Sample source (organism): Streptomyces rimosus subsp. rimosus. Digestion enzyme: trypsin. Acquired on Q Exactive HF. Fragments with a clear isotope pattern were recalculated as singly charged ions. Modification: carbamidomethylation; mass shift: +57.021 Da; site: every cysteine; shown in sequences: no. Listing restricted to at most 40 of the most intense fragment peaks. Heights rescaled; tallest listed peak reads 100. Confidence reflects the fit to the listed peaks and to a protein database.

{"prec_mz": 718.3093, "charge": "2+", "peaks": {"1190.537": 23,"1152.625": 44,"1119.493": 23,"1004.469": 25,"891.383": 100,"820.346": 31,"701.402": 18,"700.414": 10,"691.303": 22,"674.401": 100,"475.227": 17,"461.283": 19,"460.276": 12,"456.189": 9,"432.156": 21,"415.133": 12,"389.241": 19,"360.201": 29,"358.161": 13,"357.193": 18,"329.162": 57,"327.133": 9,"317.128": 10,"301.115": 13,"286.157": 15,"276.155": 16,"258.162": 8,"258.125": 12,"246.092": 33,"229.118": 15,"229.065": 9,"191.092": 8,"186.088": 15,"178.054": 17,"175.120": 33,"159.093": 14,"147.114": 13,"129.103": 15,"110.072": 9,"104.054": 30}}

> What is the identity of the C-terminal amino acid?
R = arginine.

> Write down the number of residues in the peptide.
Length: 13 residues.

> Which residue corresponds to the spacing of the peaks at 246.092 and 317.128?
The residue matching the gap of 71.036 is alanine (A), residue mass 71.037.

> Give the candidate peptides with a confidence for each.
MNADIAETDDQGR (0.99)

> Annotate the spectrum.
y1 at 175.120; y3 at 360.201; y4 at 475.227; y6 at 691.303; y7 at 820.346; y8 at 891.383; y9 at 1004.469; y10 at 1119.493; y11 at 1190.537; b2 at 246.092; b3 at 317.128; b4 at 432.156; b2-NH3 at 229.065; b4-NH3 at 415.133; internal NA at 186.088; internal DI at 229.118; internal NAD at 301.115; immonium M at 104.054